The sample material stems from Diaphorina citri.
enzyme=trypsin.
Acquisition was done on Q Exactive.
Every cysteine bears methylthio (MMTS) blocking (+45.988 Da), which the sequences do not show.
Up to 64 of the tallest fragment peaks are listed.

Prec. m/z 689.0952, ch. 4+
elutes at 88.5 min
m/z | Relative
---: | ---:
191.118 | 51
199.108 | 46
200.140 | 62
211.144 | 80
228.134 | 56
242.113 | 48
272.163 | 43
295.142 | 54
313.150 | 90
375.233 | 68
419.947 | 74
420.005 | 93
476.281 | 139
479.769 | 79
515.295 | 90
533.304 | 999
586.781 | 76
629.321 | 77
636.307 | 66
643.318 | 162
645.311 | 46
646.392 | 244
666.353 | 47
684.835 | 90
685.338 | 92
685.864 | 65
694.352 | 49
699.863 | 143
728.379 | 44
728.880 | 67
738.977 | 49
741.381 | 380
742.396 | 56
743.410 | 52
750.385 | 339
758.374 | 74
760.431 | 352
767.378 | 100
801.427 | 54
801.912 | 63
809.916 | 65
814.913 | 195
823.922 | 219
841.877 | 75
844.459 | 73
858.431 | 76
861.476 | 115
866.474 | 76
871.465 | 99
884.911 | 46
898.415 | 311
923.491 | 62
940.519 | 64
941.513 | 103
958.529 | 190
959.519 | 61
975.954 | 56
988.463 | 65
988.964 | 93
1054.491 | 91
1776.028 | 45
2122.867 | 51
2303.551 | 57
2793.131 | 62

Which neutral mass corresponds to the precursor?
Subtract 1.00728 from the m/z and multiply the result by 4: 2752.352 Da.

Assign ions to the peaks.
533.304 (y5), 741.381 (b13-H2O^2+), 760.431 (y7), 750.385 (b13^2+), 898.415 (b15^2+), 646.392 (y6), 823.922 (b14^2+), 814.913 (b14-H2O^2+), 958.529 (y9), 643.318 (b11^2+), 699.863 (b12^2+), 476.281 (y4), 861.476 (y8), 941.513 (y9-NH3), 988.964 (b17-NH3^2+), 1054.491 (b18^2+), 684.835 (precursor-NH3^4+), 313.150 (internal-PTN), 515.295 (y5-H2O), 211.144 (b2), 479.769 (y9^2+), 844.459 (y8-NH3), 375.233 (y3), 988.463 (b17-H2O^2+), 940.519 (y9-H2O), 200.140 (internal-NL-CO), 228.134 (internal-NL), 295.142 (internal-PTN-H2O), 743.410 (y7-NH3), 199.108 (internal-PT)

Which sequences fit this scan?
LPFSHDDRLGFLTFCPTNLGTTVR (confidence 99%)

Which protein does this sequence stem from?
arginine kinase (LOC103508767, A0A3Q0J1H2), residues 287 to 310.